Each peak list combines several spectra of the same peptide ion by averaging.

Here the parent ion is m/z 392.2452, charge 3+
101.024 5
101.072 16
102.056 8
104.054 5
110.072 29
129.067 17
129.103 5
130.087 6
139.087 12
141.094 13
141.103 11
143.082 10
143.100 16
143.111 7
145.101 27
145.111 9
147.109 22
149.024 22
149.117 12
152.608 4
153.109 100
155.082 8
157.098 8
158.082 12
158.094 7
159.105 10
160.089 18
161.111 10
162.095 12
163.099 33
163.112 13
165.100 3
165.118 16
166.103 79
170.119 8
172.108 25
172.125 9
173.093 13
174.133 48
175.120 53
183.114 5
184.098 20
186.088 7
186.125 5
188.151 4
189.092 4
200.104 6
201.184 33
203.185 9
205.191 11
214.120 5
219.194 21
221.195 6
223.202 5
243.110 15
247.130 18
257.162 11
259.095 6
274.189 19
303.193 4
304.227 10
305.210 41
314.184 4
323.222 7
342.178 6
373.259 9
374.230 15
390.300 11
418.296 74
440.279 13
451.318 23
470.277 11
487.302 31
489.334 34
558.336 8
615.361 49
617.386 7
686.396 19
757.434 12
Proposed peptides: {"[+304.2054]-IAAGANVVR": "99%"}
PTMs: an iTRAQ 8-plex tag on the N-terminus
Chemical formula: C44[13C]7H91N16[15N]O14
Theoretical neutral mass: 1173.7137 Da
Backbone bonds with an ion: 8 of 8
Species: Escherichia coli
Order not fixed by the main ion series: none
Marked peaks:
b(1): 418.296
y(1): 175.120
y(6): 615.361
cleaved tag: 305.210
b(2): 489.334
y(4): 487.302
y(2): 274.189
y(7): 686.396
internal GAN: 243.110
y(8): 757.434
y(2)-NH3: 257.162
a(1): 390.300
y(4)-NH3: 470.277
y(3): 373.259
y(5): 558.336
b(4): 617.386
y(1)-NH3: 158.094
internal AAG: 200.104
internal GANV: 342.178

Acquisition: The biological source of the sample is Escherichia coli. Fragmentation technique: HCD.